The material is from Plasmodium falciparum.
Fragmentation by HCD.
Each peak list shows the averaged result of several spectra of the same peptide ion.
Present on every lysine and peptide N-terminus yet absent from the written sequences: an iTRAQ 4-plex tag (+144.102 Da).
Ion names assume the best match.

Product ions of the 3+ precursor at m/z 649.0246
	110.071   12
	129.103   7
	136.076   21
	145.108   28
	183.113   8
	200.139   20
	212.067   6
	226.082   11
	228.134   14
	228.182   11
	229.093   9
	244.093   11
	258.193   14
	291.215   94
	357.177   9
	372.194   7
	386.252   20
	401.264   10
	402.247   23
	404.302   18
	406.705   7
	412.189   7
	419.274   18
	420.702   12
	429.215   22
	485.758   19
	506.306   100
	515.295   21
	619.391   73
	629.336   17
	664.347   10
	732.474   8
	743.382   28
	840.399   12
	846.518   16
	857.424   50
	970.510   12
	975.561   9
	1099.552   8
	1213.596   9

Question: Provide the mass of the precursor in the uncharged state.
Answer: 1944.052 Da, calculated as (m/z − 1.00728) × 3.

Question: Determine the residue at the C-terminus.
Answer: Lysine [K].

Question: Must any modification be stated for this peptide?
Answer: Modifications to report: none.

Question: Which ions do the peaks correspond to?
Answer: 291.215 -> y1 +K, 419.274 -> y2 +Q, 506.306 -> y3 +S, 619.391 -> y4 +I, 732.474 -> y5 +I, 846.518 -> y6 +N, 975.561 -> y7 +E, 258.193 -> b1 +L, 386.252 -> b2 +Q, 515.295 -> b3 +E, 629.336 -> b4 +N, 743.382 -> b5 +N, 857.424 -> b6 +N, 970.510 -> b7 +L, 1099.552 -> b8 +E, 1213.596 -> b9 +N, 401.264 -> y2-H2O, 402.247 -> y2-NH3, 840.399 -> b6-NH3, 200.139 -> internal NL-CO, 226.082 -> internal EN-H2O, 228.134 -> internal NL, 229.093 -> internal NN, 244.093 -> internal EN, 357.177 -> internal NLE, 145.108 -> intact tag

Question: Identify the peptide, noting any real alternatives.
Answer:
  LQENNNLENIISQK - 99%

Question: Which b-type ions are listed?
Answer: b1, b2, b3, b4, b5, b6, b7, b8 and b9.

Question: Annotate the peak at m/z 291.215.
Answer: At m/z 291.215 the ion is y1, which denotes the last residue (K), charge 1+.

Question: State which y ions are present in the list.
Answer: y1, y2, y3, y4, y5, y6 and y7.